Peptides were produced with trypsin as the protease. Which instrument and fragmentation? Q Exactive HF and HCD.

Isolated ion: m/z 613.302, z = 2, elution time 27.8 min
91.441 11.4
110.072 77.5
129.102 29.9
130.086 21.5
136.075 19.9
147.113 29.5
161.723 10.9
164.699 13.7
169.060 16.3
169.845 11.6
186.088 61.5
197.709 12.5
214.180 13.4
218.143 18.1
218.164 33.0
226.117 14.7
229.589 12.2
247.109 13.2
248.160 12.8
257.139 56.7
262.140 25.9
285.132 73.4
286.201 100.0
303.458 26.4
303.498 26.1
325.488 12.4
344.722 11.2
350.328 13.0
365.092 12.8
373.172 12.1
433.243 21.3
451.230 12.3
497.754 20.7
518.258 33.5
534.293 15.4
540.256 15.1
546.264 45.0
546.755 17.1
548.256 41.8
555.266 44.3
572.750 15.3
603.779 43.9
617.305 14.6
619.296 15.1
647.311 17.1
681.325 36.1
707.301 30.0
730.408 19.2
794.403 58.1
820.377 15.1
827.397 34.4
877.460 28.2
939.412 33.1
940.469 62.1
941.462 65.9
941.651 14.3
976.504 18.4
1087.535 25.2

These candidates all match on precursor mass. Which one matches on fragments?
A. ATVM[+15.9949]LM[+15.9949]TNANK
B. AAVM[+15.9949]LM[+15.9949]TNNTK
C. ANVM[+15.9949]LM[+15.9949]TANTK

C = ANVM[+15.9949]LM[+15.9949]TANTK.

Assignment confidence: 0.99
Fragment annotation: b2 (186.088), y7 (794.403), y6 (681.325), y1-18 (129.102), y1 (147.113), y1-17 (130.086), y4 (433.243), y7-64 (730.408), b2-17 (169.060), y5 (534.293), y2 (248.160)